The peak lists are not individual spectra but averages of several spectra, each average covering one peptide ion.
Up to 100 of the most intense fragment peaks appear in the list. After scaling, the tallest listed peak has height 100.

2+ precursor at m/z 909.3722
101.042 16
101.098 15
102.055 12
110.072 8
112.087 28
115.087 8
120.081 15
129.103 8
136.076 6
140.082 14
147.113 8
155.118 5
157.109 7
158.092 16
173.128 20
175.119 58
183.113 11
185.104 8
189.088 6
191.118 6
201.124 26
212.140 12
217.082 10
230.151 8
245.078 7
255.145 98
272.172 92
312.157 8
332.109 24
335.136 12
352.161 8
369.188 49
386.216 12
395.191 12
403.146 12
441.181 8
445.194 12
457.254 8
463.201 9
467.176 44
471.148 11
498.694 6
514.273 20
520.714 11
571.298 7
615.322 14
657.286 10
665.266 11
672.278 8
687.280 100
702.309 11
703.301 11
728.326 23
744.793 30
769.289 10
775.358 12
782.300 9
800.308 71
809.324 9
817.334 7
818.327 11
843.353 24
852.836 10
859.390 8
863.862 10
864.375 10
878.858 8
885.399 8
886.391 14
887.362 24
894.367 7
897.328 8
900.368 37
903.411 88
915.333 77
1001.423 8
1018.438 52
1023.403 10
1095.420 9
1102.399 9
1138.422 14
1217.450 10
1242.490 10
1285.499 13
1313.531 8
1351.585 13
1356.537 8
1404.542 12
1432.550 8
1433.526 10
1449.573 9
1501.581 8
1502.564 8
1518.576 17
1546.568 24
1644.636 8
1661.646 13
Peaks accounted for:
112.087	immonium R-NH3
120.081	immonium F
157.109	y1-H2O
158.092	y1-NH3
173.128	a2
175.119	y1
183.113	b2-H2O
201.124	b2
255.145	y2-NH3
272.172	y2
369.188	y3-NH3
386.216	y3
457.254	y4
467.176	b4
514.273	y5
615.322	y6
775.358	y7
782.300	b7-H2O
800.308	b7
809.324	y14^2
852.836	y15^2
885.399	y8-H2O
886.391	y8-NH3
897.328	b8-H2O
900.368	prec-H2O^2
903.411	y8
915.333	b8
1001.423	y9-NH3
1018.438	y9
1351.585	y12
1404.542	a13
1432.550	b13
1449.573	y13-NH3
1518.576	a14
1546.568	b14
Likeliest peptide: LSEDAFDDQC(cam)TGANPR and a sodium ion in place of a proton (+21.982 Da), position not fixed by the fragments
Conf.: almost certain
Competing matches: n/a
From protein: Bifunctional aldehyde-alcohol dehydrogenase AdhE (adhE, P0A9Q7) | Location: 832-847 | Species: Escherichia coli

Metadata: The sample was obtained from Escherichia coli. Fragmentation: HCD.